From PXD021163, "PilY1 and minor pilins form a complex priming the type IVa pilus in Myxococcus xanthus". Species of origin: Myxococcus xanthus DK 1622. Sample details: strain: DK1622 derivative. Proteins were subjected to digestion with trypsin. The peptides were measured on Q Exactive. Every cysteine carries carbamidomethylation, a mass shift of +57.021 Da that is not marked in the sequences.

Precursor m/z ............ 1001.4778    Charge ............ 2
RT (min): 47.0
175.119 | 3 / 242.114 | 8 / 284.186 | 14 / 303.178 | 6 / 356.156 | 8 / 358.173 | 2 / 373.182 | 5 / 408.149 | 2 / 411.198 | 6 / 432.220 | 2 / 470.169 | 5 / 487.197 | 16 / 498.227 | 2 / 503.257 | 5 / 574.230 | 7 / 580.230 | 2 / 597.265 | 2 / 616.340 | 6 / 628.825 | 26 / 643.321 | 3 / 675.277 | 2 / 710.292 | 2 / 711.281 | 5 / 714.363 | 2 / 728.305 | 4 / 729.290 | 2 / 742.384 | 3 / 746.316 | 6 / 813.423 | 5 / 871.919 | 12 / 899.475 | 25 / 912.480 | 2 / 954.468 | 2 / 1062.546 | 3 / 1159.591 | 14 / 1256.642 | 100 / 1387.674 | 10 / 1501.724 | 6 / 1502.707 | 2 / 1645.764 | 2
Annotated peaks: 175.119 -> y1, 303.178 -> y2, 432.220 -> y3, 503.257 -> y4, 616.340 -> y5, 899.475 -> y7, 1159.591 -> y9, 1256.642 -> y10, 628.825 -> y10 2+, 1387.674 -> y11, 1501.724 -> y12, 1645.764 -> y14, 871.919 -> y15 2+, 746.316 -> b8, 242.114 -> b3-H2O, 597.265 -> b7-H2O, 728.305 -> b8-H2O, 729.290 -> b8-NH3, 356.156 -> PGSN internal, 358.173 -> PPY internal, 487.197 -> PGSNM internal
Hits:
1. ATSPGSNMPPYPWLAEQR | 99%
Formula: C89H132N24O27S
Theoretical neutral mass: 2000.9414 Da
Bond coverage: 12 of 17
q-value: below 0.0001
Measured neutral mass: 2000.941 Da
Residues whose order the peaks leave open: A1-S3, G5-S6, P10-Y11, P12-W13